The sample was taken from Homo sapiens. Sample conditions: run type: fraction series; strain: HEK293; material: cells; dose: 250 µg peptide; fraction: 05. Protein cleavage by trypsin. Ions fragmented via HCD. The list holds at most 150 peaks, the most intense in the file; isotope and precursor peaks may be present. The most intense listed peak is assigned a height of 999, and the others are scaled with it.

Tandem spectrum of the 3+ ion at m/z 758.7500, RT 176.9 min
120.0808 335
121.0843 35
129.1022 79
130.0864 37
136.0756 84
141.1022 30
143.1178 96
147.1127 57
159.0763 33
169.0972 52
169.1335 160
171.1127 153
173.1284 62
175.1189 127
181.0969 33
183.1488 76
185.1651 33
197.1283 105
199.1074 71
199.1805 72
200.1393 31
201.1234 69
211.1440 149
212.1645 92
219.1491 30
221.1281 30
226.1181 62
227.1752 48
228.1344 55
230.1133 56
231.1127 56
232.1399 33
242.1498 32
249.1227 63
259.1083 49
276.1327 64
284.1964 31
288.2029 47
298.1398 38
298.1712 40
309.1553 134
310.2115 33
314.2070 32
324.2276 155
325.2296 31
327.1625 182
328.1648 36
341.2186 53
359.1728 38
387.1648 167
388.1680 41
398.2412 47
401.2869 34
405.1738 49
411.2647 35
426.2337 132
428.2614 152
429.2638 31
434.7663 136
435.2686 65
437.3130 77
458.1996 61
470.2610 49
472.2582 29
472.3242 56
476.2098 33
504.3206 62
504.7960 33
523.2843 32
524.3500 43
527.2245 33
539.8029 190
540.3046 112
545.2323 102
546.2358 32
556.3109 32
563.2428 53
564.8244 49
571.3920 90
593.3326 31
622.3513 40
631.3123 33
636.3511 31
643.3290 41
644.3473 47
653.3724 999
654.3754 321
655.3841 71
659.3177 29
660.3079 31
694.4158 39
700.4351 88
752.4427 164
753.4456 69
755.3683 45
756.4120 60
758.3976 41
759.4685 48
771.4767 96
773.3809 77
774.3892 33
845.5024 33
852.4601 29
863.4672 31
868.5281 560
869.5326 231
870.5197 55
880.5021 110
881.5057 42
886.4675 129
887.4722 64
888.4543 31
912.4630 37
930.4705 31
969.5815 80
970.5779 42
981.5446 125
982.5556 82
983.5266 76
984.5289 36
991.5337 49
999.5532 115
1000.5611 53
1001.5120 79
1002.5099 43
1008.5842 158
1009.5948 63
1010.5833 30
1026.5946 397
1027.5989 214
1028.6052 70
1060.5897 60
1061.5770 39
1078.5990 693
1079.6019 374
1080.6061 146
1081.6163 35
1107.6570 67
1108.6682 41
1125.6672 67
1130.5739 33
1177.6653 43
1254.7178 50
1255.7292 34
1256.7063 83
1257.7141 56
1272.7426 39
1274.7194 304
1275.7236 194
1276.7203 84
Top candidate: EFQASPLLLPVPTQVPQPVGR selected as M+1, fairly confident
Mods: none
Formula: C105H169N27O29
Bond coverage: 15 of 20
Protein: Coiled-coil domain-containing protein 22 (CCDC22, O60826)
Residues: 182-202
Organism: Homo sapiens
Neutral mass: 2273.228 Da (M+1 peak)
Order not fixed by the main ion series: E1-Q3, P6-L7, P16-Q17, P18-V19
Assignments:
175.1189 y1
232.1399 y2
428.2614 y4
653.3724 y6
752.4427 y7
880.5021 y8
981.5446 y9
1078.5990 y10
539.8029 y10++
1177.6653 y11
1274.7194 y12
405.1738 b3
476.2098 b4
563.2428 b5
773.3809 b7
886.4675 b8
999.5532 b9
636.3511 y6-NH3
863.4672 y8-NH3
1060.5897 y10-H2O
1061.5770 y10-NH3
1256.7063 y12-H2O
259.1083 b2-H2O
387.1648 b3-H2O
458.1996 b4-H2O
545.2323 b5-H2O
755.3683 b7-H2O
249.1227 a2
159.0763 internal-AS
169.1335 internal-PV-CO
171.1127 internal-PT-CO
181.0969 internal-PT-H2O
183.1488 internal-PL-CO
197.1283 internal-PV
199.1074 internal-PT
199.1805 internal-LL-CO
200.1393 internal-QV-CO
211.1440 internal-PL
226.1181 internal-PQ
227.1752 internal-LL
228.1344 internal-QV
230.1133 internal-TQ
276.1327 internal-FQ
310.2115 internal-LPV
324.2276 internal-PLL
426.2337 internal-VPTQ
437.3130 internal-PLLL
523.2843 internal-PVPTQ
622.3513 internal-PVPTQV
120.0808 F immonium
121.0843 F immonium 13C
325.2296 internal-PLL 13C
388.1680 b3-H2O 13C
429.2638 y4 13C
540.3046 y10++ 13C
546.2358 b5-H2O 13C
654.3754 y6 13C
655.3841 y6 13C2
753.4456 y7 13C
774.3892 b7 13C
881.5057 y8 13C
887.4722 b8 13C
982.5556 y9 13C
1000.5611 b9 13C
1079.6019 y10 13C
1080.6061 y10 13C2
1081.6163 y10 13C3
1257.7141 y12-H2O 13C
1275.7236 y12 13C
1276.7203 y12 13C2